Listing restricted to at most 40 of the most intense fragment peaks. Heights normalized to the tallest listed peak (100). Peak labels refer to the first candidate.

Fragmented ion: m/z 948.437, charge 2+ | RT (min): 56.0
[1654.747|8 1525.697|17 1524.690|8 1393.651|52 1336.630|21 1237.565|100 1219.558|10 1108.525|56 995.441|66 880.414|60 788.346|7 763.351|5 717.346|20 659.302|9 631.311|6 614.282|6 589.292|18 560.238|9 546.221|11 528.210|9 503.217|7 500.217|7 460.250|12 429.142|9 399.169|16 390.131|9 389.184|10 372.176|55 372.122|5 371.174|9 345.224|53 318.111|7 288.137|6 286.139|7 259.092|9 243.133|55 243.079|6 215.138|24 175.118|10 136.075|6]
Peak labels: 175.118 is y1 +R, 345.224 is y3 +GI, 460.250 is y4 +D, 589.292 is y5 +E, 717.346 is y6 +Q, 880.414 is y7 +Y, 995.441 is y8 +D, 1108.525 is y9 +L, 1237.565 is y10 +E, 1336.630 is y11 +V, 1393.651 is y12 +G, 1524.690 is y13 +M, 243.133 is b2 +LE, 372.176 is b3 +E, 503.217 is b4 +M, 560.238 is b5 +G, 659.302 is b6 +V, 788.346 is b7 +E, 1219.558 is y10-H2O, 215.138 is a2, 631.311 is a6, 259.092 is internal-EE, 286.139 is internal-GVE, 288.137 is internal-MGV, 318.111 is internal-EMG, 372.122 is internal-EEM-H2O, 390.131 is internal-EEM, 136.075 is immonium Y
Ranked matches:
1. LEEMGVELDYQEDGIR: confident, 99%
Molecular formula: C80H126N20O31S
Theoretical neutral mass: 1894.8619 Da
Explained intensity: 86%
Backbone bonds with an ion: 13 of 15
Species: Staphylococcus aureus
Observed mass: 1894.859 Da
Order not fixed by the main ion series: L1-E2, G14-I15

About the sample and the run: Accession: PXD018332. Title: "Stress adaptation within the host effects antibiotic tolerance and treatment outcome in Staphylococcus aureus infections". Sample: Staphylococcus aureus. The study asks how host-mediated stress (acidic pH, neutrophils, murine abscesses) and antibiotic treatment promote antibiotic-tolerant persisters in Staphylococcus aureus. Proteomics of insoluble protein fractions was used to link protein aggregation with dormancy and regrowth. Sample conditions: extract: insoluble protein fraction, trypsin digest. The digestion used trypsin. The mass spectrometer used for acquisition was Q Exactive.